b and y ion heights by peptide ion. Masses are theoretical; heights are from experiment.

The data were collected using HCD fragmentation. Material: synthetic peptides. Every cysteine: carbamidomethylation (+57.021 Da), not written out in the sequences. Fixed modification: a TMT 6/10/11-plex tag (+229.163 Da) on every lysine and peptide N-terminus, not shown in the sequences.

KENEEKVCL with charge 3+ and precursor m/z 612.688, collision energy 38
-----
  132.102;61 y(1)
  292.133;803 y(2)
  294.218;409 b(1)^2+
  358.739;909 b(2)^2+
  391.201;91 y(3)
  415.760;818 b(3)^2+
  480.282;970 b(4)^2+
  544.803;1000 b(5)^2+
  587.428;136 b(1)
  716.471;136 b(2)
  723.432;591 b(6)^2+
  748.459;591 y(4)
  772.966;258 b(7)^2+
  877.501;470 y(5)
  1006.544;242 y(6)
  1088.599;273 b(5)
  1120.587;288 y(7)
  1249.630;151 y(8)
-----

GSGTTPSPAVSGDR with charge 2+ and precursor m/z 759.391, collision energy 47
-----
  175.119;1000 y(1)
  287.192;230 b(1)
  290.146;50 y(2)
  347.167;100 y(3)
  374.224;190 b(2)
  431.245;240 b(3)
  434.199;160 y(4)
  532.293;460 b(4)
  544.273;60 y(11)^2+
  604.305;40 y(6)
  633.341;600 b(5)
  701.358;170 y(7)
  788.390;50 y(8)
  817.425;260 b(7)
  885.442;230 y(9)
  985.515;40 b(9)
  986.490;50 y(10)
  1144.559;10 y(12)
  1231.591;20 y(13)
  1343.664;30 b(13)
-----

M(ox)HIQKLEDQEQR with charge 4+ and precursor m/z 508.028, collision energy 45
-----
  175.119;820 y(1)
  257.636;210 b(2)^2+
  303.178;630 y(2)
  314.178;30 b(3)^2+
  371.560;30 b(5)^3+
  377.206;610 b(1)
  378.207;130 b(4)^2+
  432.220;220 y(3)
  452.269;60 b(7)^3+
  514.265;740 b(2)
  560.279;1000 y(4)
  627.349;80 b(3)
  637.849;270 y(8)^2+
  675.306;480 y(5)
  701.878;190 y(9)^2+
  758.420;90 y(10)^2+
  804.348;350 y(6)
  917.432;300 y(7)
-----

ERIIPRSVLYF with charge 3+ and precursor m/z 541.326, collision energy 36
-----
  166.086;796 y(1)
  258.161;508 b(2)^2+
  314.703;68 b(3)^2+
  329.150;373 y(2)
  359.213;102 b(1)
  371.245;136 b(4)^2+
  497.822;136 b(6)^2+
  515.314;85 b(2)
  590.872;559 b(8)^2+
  628.398;34 b(3)
  632.382;102 y(10)^2+
  647.414;1000 b(9)^2+
  728.945;424 b(10)^2+
  741.482;68 b(4)
  784.435;17 y(6)
  881.488;288 y(7)
  994.572;102 y(8)
  1107.656;153 y(9)
  1180.736;17 b(8)
-----

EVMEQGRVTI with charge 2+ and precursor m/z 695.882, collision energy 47
-----
  132.102;80 y(1)
  233.150;170 y(2)
  332.218;50 y(3)
  359.213;1000 b(1)
  458.281;820 b(2)
  488.319;20 y(4)
  530.276;90 b(7)^2+
  545.341;60 y(5)
  589.322;630 b(3)
  673.399;120 y(6)
  718.364;450 b(4)
  802.442;40 y(7)
  846.423;120 b(5)
  903.444;110 b(6)
  933.482;50 y(8)
  1032.551;50 y(9)
-----

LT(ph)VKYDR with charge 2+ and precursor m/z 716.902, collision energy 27
-----
  175.119;1000 y(1)
  290.146;60 y(2)
  343.254;110 b(1)
  405.737;30 y(4)^2+
  453.209;100 y(3)
  524.268;210 b(2)
  545.778;50 y(6)^2+
  623.337;80 b(3)
  629.846;320 b(6)^2+
  810.467;180 y(4)
  909.536;470 y(5)
  980.595;60 b(4)
  1143.658;40 b(5)
  1258.685;370 b(6)
-----

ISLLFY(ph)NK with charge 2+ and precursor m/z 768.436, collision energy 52
-----
  343.254;650 b(1)
  376.276;180 y(1)
  430.286;1000 b(2)
  490.319;90 y(2)
  543.370;350 b(3)
  656.454;150 b(4)
  733.348;20 y(3)
  803.523;30 b(5)
  880.417;10 y(4)
-----

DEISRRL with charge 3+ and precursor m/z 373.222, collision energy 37
-----
  132.102;10 y(1)
  266.172;250 y(4)^2+
  288.203;100 y(2)
  322.714;130 y(5)^2+
  345.197;850 b(1)
  387.235;190 y(6)^2+
  474.240;1000 b(2)
  493.783;20 b(6)^2+
  531.336;40 y(4)
  587.324;80 b(3)
  674.356;30 b(4)
-----

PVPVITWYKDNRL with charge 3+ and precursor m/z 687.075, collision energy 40
-----
  132.102;30 y(1)
  288.203;60 y(2)
  327.223;70 b(1)
  402.246;1000 y(3)
  426.291;990 b(2)
  517.273;90 y(4)
  523.344;60 b(3)
  612.340;40 y(7)^2+
  622.413;450 b(4)
  662.864;50 y(8)^2+
  719.406;60 y(9)^2+
  735.497;170 b(5)
  817.467;290 y(11)^2+
  829.490;230 b(10)^2+
  836.544;120 b(6)
  874.531;60 y(5)
  1037.594;110 y(6)
  1223.673;70 y(7)
  1324.721;130 y(8)
  1633.926;120 y(11)
-----

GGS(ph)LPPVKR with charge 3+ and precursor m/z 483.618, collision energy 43
-----
  175.119;1000 y(1)
  266.692;40 y(2)^2+
  287.192;170 b(1)
  344.213;400 b(2)
  364.753;220 y(4)^2+
  413.279;850 y(5)^2+
  469.821;160 y(6)^2+
  532.377;50 y(2)
  631.445;40 y(3)
  728.498;310 y(4)
  825.551;350 y(5)
-----